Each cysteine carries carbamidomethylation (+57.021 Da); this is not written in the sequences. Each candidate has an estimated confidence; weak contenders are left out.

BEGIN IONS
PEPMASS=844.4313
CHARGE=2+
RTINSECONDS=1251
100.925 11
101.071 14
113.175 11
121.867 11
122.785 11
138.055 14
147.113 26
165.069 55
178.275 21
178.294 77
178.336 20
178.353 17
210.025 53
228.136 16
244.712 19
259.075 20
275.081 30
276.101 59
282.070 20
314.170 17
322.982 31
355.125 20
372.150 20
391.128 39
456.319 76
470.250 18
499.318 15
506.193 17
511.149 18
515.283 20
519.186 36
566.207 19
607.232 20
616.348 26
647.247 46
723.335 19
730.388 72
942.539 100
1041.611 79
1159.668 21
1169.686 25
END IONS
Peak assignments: 147.113 -> y1, 456.319 -> y4, 616.348 -> y5, 730.388 -> y6, 942.539 -> y8, 1041.611 -> y9, 276.101 -> b2, 391.128 -> b3, 519.186 -> b4, 647.247 -> b5, 259.075 -> b2-17, 228.136 -> int(QV), 275.081 -> int(NC), 372.150 -> int(QDQ), 101.071 -> imm. Q
Plausible peptides:
- M[Oxidation]QDQQVVINCPLVK (confidence 99%)
Mods: oxidation on M1 | Formula: C71H122N20O23S2 | Precursor mass error: +2.8 ppm | Cleavages seen: 9 of 13

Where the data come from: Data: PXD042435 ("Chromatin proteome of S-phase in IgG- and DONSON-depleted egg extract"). The analysed material came from Xenopus laevis. The protein sample was treated with trypsin for digestion. The mass spectrometer was Orbitrap Fusion Lumos.